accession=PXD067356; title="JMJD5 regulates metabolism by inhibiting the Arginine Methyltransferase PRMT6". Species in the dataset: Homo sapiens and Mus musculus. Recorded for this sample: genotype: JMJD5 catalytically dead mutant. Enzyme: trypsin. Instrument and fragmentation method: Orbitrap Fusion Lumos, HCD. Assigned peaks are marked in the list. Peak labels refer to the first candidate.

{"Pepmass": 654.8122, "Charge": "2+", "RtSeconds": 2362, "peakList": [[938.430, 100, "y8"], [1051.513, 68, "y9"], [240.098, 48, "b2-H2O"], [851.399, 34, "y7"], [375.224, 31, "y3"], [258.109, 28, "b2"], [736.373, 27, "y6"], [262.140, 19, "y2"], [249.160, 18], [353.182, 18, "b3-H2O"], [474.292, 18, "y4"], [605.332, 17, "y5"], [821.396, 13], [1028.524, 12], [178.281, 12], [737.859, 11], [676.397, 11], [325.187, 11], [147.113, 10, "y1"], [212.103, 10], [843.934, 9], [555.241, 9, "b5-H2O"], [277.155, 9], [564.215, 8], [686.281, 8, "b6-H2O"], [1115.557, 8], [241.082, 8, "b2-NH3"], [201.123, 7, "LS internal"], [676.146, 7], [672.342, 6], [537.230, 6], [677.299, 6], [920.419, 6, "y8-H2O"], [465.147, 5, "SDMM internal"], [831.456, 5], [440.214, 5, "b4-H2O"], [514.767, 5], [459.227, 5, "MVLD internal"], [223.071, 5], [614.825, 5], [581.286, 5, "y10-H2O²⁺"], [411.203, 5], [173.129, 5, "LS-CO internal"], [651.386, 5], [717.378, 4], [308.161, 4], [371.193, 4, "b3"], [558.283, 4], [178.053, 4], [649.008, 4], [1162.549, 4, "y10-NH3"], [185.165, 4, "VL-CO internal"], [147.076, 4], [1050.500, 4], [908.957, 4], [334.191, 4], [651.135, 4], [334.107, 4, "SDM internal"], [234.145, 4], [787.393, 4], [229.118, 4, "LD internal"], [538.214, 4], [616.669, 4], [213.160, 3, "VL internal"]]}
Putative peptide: EQLSDMMVLDK [firm, 99%]
Modified residues: none
Calculated monoisotopic mass: 1307.6101 Da
Mass error: -0.2 ppm
Matched intensity: 67%
Bond coverage: 9 of 10
Taxon: Homo sapiens
Neutral mass: 1307.610 Da
Residues whose order the peaks leave open: E1-Q2